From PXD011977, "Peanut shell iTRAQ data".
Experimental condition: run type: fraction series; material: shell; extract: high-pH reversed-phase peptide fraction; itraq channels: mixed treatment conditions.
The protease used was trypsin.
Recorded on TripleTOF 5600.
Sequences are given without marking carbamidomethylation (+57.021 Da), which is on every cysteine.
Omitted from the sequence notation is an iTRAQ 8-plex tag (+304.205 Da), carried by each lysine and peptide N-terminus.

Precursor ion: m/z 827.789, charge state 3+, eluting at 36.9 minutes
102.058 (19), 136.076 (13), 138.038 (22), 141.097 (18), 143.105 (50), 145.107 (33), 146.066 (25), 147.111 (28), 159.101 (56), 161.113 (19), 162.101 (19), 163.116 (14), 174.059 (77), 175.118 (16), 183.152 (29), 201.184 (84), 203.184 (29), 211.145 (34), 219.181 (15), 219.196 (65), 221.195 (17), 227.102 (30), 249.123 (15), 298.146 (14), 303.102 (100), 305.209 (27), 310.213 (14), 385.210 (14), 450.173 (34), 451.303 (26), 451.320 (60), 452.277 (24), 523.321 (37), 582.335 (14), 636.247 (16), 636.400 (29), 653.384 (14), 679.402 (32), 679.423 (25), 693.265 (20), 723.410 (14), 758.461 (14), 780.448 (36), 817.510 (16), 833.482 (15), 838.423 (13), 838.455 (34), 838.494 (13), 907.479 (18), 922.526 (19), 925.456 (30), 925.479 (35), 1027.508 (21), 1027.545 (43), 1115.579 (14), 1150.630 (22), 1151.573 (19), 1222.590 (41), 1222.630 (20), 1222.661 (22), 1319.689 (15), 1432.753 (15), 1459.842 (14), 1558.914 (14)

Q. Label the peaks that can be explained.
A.
- 305.209: intact tag
- 310.213: PLV internal
- 451.320: y1
- 452.277: b1
- 523.321: b2
- 636.400: b3
- 679.402: y3
- 780.448: y4
- 833.482: y5-H2O
- 838.455: b5
- 907.479: b6-H2O
- 925.479: b6
- 1151.573: b8
- 1222.630: b9
- 1319.689: b10
- 1432.753: b11
- 1459.842: y11

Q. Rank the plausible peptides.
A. FAISDSPEAPLVVATPMK, 0.99

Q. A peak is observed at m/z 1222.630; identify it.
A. The peak at m/z 1222.630 is b9: the first 9 residues (FAISDSPEA), charge 1+.

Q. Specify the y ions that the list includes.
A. y1, y3, y4 and y11.

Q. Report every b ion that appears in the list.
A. b1, b2, b3, b5, b6, b8, b9, b10 and b11.

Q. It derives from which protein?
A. Uncharacterized protein (Ahy_A10g049345, A0A445B6X0), residues 610 to 627.